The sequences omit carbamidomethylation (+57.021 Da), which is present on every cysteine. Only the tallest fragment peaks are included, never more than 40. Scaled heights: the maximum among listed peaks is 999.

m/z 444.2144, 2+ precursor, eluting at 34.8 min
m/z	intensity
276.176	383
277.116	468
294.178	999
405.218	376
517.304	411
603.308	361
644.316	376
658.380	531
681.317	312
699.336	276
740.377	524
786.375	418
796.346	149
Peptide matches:
1. TSEFEFK 0.90
Modified residues: none; Molecular formula: C41H58N8O14; Theoretical neutral mass: 886.4072 Da; Error: +7.9 ppm; Bonds covered: 3 of 6; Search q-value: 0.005; Source protein: MoxR-like ATPase (SAMN05444388_10633, A0A1M7C4N3); Protein's organism: Flavobacterium johnsoniae; Neutral mass: 886.414 Da
Ion assignments: [(294.178, "y2"), (699.336, "y5"), (786.375, "y6"), (405.218, "y3-H2O"), (681.317, "y5-H2O"), (277.116, "internal EF")]

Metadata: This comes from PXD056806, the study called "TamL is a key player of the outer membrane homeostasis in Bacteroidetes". The biological source of the sample is Flavobacterium johnsoniae. The digest was prepared with trypsin. Tandem mass spectra were obtained on timsTOF Pro.